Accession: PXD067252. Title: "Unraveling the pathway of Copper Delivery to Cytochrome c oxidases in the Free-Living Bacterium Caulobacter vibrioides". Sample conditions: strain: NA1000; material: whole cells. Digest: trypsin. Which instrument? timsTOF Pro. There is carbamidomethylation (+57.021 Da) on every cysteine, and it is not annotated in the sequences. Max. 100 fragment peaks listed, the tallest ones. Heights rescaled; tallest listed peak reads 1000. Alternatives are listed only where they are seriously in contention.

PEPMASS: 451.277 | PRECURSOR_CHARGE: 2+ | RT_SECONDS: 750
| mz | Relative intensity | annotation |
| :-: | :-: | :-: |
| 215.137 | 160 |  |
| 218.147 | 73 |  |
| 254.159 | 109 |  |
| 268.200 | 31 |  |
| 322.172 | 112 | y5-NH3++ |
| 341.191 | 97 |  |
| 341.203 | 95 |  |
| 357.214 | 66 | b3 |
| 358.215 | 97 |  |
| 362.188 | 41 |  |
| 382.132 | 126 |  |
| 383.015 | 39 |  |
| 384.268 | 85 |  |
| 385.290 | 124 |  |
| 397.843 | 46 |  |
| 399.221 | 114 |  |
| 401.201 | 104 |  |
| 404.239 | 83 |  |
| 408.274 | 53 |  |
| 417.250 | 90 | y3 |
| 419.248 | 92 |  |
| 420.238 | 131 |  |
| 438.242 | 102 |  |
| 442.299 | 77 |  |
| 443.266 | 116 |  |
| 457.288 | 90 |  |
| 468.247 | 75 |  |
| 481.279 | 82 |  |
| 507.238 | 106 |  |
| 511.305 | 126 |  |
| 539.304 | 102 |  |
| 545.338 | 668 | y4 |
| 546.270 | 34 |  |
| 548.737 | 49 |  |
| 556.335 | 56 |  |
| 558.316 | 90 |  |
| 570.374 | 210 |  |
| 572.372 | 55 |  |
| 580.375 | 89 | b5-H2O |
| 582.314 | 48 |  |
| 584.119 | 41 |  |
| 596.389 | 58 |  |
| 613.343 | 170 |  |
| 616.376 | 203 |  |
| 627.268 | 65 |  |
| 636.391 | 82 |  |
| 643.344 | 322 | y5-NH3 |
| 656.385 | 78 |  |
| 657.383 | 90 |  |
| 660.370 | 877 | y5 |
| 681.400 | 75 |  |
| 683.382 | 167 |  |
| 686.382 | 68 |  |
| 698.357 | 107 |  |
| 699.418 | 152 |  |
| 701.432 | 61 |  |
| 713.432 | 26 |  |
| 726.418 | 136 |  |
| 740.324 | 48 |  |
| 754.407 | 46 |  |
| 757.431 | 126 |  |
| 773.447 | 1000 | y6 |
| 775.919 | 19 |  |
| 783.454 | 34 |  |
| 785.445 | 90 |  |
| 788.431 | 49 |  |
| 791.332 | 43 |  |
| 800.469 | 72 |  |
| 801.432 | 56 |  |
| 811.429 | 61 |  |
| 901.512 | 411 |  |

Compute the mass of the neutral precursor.
First m/z − 1.00728, then × 2: 900.539 Da.

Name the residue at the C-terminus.
Arginine (R).

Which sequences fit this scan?
KLDKIER
Confidence in the match: 0.85

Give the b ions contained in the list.
b3.

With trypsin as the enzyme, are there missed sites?
It contains 2, located after K1 and K4.

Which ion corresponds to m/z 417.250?
mz=417.250; ion=y3; description=the last 3 residues (IER), charge 1+